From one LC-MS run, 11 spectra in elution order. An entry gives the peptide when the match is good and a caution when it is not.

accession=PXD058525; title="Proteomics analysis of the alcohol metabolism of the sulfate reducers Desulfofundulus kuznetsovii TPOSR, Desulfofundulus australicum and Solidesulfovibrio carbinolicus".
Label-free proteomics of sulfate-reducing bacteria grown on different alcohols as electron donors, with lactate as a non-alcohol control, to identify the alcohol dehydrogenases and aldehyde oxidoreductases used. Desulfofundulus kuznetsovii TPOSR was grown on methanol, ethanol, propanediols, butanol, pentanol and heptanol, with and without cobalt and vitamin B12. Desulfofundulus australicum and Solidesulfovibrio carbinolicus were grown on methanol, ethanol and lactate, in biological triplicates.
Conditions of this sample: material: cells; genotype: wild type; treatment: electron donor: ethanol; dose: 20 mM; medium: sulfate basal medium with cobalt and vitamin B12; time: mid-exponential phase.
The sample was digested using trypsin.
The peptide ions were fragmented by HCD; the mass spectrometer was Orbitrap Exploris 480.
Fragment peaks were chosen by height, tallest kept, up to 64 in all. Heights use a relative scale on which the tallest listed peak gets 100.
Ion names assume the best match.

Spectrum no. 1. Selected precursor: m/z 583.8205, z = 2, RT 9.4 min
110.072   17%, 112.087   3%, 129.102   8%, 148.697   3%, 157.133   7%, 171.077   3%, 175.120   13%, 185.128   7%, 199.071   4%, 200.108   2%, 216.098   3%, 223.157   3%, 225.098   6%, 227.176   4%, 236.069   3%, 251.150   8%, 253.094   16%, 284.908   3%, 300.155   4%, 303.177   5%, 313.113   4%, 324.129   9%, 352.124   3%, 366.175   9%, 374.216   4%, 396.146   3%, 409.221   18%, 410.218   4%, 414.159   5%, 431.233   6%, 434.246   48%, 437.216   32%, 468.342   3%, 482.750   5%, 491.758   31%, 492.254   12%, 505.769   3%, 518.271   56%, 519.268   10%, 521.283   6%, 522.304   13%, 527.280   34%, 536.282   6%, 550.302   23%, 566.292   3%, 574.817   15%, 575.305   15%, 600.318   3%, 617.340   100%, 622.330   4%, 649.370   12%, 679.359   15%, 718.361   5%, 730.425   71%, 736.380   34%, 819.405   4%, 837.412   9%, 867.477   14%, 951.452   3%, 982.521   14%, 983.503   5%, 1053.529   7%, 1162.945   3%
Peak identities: 617.340: y5, 730.425: y6, 518.271: y4, 434.246: y7++, 527.280: y9++, 437.216: b4, 491.758: y8++, 550.302: b5, 409.221: a4, 110.072: immonium H, 253.094: internal-DH, 574.817: precursor-H2O++, 575.305: precursor-NH3++, 867.477: y7, 982.521: y8, 522.304: a5, 175.120: y1, 649.370: b6, 324.129: internal-ADH, 251.150: internal-HL, 157.133: a2, 185.128: b2, 1053.529: y9, 225.098: internal-DH-CO, 431.233: y3, 303.177: y2, 482.750: y8-H2O++, 300.155: b3, 600.318: y5-NH3, 223.157: internal-HL-CO, 216.098: internal-SQ, 112.087: immonium R-NH3
First choice: IADHLVSQQR
Probability: 99%
Calculated mass: 1165.6204 Da
Probably mixed in: ESNTGGTFAQR, charge 2, m/z 584.28; its peaks: 374.216: y3, 521.283: y4, 622.330: y5, 679.359: y6, 736.380: y7

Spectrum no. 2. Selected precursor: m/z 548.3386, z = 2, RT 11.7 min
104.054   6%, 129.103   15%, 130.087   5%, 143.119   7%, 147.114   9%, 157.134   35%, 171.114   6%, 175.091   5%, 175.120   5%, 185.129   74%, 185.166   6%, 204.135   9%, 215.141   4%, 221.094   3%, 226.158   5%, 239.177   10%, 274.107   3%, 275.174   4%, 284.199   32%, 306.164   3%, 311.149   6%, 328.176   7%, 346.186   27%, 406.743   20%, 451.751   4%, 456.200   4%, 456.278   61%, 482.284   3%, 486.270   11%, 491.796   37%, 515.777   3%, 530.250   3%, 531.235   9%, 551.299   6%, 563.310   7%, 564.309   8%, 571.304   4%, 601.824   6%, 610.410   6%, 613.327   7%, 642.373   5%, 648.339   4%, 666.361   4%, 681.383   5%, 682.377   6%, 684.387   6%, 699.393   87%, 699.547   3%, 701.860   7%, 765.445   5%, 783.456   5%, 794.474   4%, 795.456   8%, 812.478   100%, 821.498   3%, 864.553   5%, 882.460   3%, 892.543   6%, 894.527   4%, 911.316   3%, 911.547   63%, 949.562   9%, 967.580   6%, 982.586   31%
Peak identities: 812.478: y8, 699.393: y7, 185.129: b2, 911.547: y9, 456.278: y9++, 491.796: y10++, 157.134: a2, 284.199: b3, 982.586: y10, 406.743: y8++, 129.103: y1-H2O, 486.270: y5, 147.114: y1, 204.135: y2, 949.562: b10, 795.456: y8-NH3, 143.119: internal-AV-CO, 610.410: b6, 171.114: internal-AV, 892.543: b9, 130.087: y1-NH3, 642.373: y6, 894.527: y9-NH3, 275.174: y3, 821.498: b8
First choice: LAVLGRPNAGK
Probability: 99%
Calculated mass: 1094.6560 Da

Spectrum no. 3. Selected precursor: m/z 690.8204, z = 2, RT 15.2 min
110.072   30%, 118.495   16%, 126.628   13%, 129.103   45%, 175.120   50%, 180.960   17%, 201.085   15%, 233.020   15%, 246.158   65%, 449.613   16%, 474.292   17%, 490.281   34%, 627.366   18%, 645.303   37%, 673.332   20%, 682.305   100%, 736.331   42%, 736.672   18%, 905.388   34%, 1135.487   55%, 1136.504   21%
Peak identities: 682.305: precursor-NH3++, 246.158: y2, 1135.487: b9, 175.120: y1, 736.331: y6, 645.303: b5, 905.388: b7
First choice: RLMEDMETEAR
Probability: 90%
Calculated mass: 1379.6173 Da

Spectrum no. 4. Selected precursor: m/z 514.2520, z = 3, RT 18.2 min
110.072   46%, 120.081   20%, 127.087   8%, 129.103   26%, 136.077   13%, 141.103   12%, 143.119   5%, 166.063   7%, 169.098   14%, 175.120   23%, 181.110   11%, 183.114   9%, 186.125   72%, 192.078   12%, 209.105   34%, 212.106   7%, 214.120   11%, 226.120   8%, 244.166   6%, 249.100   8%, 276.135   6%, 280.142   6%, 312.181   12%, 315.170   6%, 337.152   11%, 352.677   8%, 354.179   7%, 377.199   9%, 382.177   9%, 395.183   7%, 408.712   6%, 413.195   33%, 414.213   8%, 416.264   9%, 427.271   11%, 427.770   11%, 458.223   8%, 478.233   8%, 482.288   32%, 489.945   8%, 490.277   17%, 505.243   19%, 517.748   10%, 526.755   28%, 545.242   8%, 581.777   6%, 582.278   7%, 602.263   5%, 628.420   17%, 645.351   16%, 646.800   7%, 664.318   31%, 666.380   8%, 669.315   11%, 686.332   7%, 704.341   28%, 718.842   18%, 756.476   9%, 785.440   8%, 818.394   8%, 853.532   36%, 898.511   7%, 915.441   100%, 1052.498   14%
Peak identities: 915.441: y8, 186.125: a2, 110.072: immonium H, 413.195: internal-FQH, 664.318: y11++, 526.755: y9++, 704.341: y6, 175.120: y1, 120.081: immonium F, 1052.498: y9, 214.120: b2, 517.748: y9-H2O++, 377.199: y3, 352.677: y6++, 458.223: y8++, 818.394: y7, 212.106: internal-PN, 582.278: y10-NH3++, 686.332: y6-H2O, 581.777: y10-H2O++, 276.135: internal-FQ
First choice: NVFQHPNPTEAMR
Probability: 99%
Calculated mass: 1539.7252 Da
Probably mixed in: AHADKYPQLVQLR, charge 3, m/z 513.62; its peaks: 209.105: b2, 280.142: b3, 416.264: y3, 628.420: y5, 756.476: y6, 853.532: y7

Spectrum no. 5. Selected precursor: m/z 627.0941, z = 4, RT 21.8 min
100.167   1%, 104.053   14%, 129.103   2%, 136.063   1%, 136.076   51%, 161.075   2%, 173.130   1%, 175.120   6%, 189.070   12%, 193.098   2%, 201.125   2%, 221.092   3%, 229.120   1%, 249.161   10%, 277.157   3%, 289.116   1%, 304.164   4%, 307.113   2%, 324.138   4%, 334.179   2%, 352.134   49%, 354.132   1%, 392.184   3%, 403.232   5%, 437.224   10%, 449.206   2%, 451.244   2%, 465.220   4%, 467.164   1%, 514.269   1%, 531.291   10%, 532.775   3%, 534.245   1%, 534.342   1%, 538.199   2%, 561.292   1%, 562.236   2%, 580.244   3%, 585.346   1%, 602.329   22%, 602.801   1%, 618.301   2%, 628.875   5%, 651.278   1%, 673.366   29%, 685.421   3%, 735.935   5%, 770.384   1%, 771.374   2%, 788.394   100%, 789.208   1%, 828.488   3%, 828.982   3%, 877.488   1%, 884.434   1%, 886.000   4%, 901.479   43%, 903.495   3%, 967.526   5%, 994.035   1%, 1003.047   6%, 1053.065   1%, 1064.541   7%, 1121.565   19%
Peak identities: 136.076: immonium Y, 1003.047: y18++, 175.120: y1, 628.875: y11++, 735.935: y13++, 967.526: y17++, 886.000: y16++, 828.982: y15++ isotope, 685.421: y12++, 828.488: y15++, 201.125: b2, 585.346: y10++, 173.130: a2, 877.488: y16-NH3++, 994.035: y18-H2O++
First choice: ISGGSVAYDGQTISGLRPHHILAR
Probability: 90%
Calculated mass: 2504.3248 Da
Probably mixed in: MGYIDAAQVER, charge 2, m/z 626.81; its peaks: 189.070: b2, 304.164: y2, 352.134: b3, 403.232: y3, 465.220: b4, 531.291: y4, 580.244: b5, 602.329: y5, 673.366: y6, 788.394: y7, 901.479: y8, 1064.541: y9, 1121.565: y10

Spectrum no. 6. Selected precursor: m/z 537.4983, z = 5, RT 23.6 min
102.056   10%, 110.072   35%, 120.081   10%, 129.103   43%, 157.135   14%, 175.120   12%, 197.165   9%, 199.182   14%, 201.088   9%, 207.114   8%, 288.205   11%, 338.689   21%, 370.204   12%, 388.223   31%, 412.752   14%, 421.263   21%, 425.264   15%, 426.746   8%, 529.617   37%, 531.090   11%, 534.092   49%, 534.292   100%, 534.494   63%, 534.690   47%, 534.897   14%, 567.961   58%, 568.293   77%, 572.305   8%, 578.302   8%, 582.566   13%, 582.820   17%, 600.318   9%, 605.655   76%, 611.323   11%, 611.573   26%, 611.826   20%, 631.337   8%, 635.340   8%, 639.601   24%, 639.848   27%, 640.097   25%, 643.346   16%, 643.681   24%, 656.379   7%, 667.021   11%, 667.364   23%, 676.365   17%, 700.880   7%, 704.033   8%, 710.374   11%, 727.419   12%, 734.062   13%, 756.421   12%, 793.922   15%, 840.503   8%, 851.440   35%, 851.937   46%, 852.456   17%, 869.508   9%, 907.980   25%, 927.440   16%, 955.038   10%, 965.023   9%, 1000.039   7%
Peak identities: 534.292: precursor-NH3^5 isotope, 568.293: y14+++ isotope, 605.655: y15+++, 534.494: precursor-NH3^5 2nd isotope, 567.961: y14+++, 534.092: precursor-NH3^5, 534.690: precursor-NH3^5 3rd isotope, 851.937: y14++ isotope, 529.617: y13+++, 851.440: y14++, 110.072: immonium H, 388.223: y6++, 907.980: y15++, 643.681: y16+++ isotope, 338.689: y5++, 676.365: y5, 852.456: y22+++, 643.346: y16+++, 793.922: y13++, 425.264: y3, 175.120: y1, 370.204: b7-NH3++, 756.421: b7, 667.021: y17+++, 288.205: y2, 102.056: immonium E, 869.508: b8, 426.746: b8-NH3++, 572.305: y10++, 700.880: y12++, 1000.039: y17++
First choice: KIDKAEALIDWTRPAAEVHNHIR
Probability: 99%
Calculated mass: 2682.4354 Da

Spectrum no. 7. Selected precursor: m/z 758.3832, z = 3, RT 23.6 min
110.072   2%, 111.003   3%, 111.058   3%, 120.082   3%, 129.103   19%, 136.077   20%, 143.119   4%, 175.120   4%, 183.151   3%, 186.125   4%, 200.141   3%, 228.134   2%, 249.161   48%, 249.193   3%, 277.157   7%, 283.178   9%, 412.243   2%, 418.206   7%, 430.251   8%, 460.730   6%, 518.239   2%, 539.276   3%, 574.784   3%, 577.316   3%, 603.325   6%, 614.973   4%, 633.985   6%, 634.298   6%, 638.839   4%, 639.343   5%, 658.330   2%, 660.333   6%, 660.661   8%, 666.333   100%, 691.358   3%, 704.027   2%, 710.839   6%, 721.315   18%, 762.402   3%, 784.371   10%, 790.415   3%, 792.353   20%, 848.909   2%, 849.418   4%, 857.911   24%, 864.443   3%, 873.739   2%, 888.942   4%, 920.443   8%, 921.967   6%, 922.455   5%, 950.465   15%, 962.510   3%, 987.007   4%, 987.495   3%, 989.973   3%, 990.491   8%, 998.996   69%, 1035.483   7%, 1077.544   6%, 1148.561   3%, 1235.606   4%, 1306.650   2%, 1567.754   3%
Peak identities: 666.333: y18+++, 998.996: y18++, 249.161: a2, 857.911: y15++, 136.077: immonium Y, 792.353: y7, 721.315: y6, 950.465: y17++, 784.371: y14++, 283.178: internal-PGK, 990.491: y18-NH3++, 430.251: internal-PGKF, 920.443: y8, 1035.483: y9, 277.157: b2, 418.206: y3, 921.967: y16++, 460.730: y8++, 633.985: y17+++, 710.839: y13++, 1235.606: y11, 186.125: internal-GK, 175.120: y1, 849.418: y15-H2O++ isotope, 1148.561: y10, 574.784: y10++, 1567.754: y14, 577.316: internal-PGKFF, 200.141: internal-KA, 120.082: immonium F, 691.358: internal-PGKFFN, 518.239: y9++, 848.909: y15-H2O++, 704.027: y19+++
First choice: YIPGKFFNASLDKASTDNER
Probability: 99%
Calculated mass: 2272.1124 Da

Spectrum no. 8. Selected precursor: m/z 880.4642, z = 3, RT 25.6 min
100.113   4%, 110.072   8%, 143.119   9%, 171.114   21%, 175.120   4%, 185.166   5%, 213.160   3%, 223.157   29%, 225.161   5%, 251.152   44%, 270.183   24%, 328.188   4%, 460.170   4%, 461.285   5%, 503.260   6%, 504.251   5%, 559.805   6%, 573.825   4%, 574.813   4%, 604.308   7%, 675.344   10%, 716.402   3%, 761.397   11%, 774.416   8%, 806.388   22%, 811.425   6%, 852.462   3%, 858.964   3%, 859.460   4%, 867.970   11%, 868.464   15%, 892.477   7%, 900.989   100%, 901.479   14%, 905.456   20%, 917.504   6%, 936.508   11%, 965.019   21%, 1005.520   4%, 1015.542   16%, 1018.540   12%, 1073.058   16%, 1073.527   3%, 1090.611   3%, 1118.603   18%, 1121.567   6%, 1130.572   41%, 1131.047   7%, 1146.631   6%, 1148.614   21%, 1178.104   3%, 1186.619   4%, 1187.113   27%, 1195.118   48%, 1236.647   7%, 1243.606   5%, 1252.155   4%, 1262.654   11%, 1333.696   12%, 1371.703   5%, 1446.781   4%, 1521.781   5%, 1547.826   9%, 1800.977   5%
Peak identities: 1195.118: y22++, 251.152: b2, 223.157: a2, 806.388: y8, 905.456: y9, 1118.603: b10, 868.464: b15++ isotope, 1018.540: y10, 867.970: b15++, 761.397: y14++, 675.344: y7, 110.072: immonium H, 604.308: y6, 503.260: y5, 917.504: b16++, 559.805: b10++, 811.425: b14++, 1146.631: y11, 504.251: internal-PYDK, 1521.781: y14, 859.460: b15-NH3++, 573.825: y11++, 175.120: y1, 1005.520: b9, 328.188: internal-DVI, 858.964: b15-H2O++, 716.402: internal-PYDKLV, 1090.611: a10
First choice: HLPTGREDVIPYDKLVMATGSSPR
Probability: 90%
Calculated mass: 2638.3537 Da

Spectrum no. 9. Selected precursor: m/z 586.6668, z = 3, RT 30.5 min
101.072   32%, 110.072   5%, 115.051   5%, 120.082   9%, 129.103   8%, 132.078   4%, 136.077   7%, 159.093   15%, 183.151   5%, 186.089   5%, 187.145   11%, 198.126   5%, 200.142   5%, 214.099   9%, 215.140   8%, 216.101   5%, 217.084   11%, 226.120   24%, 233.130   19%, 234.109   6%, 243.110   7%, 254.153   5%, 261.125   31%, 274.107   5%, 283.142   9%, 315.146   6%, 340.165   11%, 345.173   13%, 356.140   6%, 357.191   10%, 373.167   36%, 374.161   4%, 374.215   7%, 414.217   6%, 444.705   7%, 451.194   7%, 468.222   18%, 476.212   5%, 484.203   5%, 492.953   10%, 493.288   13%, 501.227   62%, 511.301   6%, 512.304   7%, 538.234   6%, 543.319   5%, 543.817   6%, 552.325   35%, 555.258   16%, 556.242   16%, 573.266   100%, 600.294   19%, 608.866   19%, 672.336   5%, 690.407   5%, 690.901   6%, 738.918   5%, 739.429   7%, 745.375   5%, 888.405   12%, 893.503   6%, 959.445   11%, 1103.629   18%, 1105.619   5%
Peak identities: 552.325: y10++, 101.072: immonium Q, 608.866: y11++, 1103.629: y10, 493.288: y13+++ isotope, 492.953: y13+++, 129.103: y1-H2O, 374.215: y7-NH3++, 136.077: immonium Y, 893.503: y8, 543.817: y10-NH3++, 738.918: y13++, 543.319: y10-H2O++, 110.072: immonium H, 254.153: a3, 690.407: y12++
First choice: [Gln->pyro-Glu]-QAVPYLPLEAVRPGHK
Probability: 90%
Calculated mass: 1756.9624 Da
Probably mixed in: WWQVPQGGQS, charge 2, m/z 586.78; its peaks: 234.109: y2, 373.167: b2, 476.212: y5, 501.227: b3, 573.266: y6, 600.294: b4, 672.336: y7

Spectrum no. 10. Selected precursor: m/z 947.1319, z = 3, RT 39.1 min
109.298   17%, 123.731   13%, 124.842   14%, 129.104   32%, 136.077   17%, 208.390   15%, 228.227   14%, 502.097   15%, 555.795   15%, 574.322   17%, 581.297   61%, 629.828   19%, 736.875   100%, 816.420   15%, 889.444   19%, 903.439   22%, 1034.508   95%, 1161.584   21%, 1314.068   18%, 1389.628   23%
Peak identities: 736.875: b13++, 1034.508: y9, 581.297: b10++, 129.104: y1-H2O, 903.439: b15++, 1161.584: b10, 629.828: b11++, 136.077: immonium Y, 574.322: b5
First choice: SPYLLQHAHNPVDWFPWGEEAFAK
Probability: 60%

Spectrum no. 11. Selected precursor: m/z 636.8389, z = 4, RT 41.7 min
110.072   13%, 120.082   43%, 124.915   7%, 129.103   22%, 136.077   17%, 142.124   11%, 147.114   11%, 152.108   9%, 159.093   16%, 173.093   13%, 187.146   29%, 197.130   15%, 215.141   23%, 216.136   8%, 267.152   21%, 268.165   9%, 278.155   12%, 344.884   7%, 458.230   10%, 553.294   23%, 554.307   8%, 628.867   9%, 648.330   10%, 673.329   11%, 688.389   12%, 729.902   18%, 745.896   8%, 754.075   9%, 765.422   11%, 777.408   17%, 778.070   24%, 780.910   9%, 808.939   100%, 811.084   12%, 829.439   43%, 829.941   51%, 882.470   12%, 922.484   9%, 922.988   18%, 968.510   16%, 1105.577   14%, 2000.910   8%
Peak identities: 829.941: y15++ isotope, 829.439: y15++, 187.146: a2, 553.294: y9++, 215.141: b2, 129.103: y1-H2O, 922.988: y16++ isotope, 136.077: immonium Y, 777.408: y21+++, 159.093: immonium W, 968.510: y8, 197.130: b2-H2O, 1105.577: y9, 110.072: immonium H, 811.084: y22+++, 278.155: y2, 147.114: y1, 922.484: y16++, 780.910: y14++, 268.165: b3-H2O
First choice: LTAEASKWPADGLVHAYETLLMK
Probability: 90%
Calculated mass: 2543.3094 Da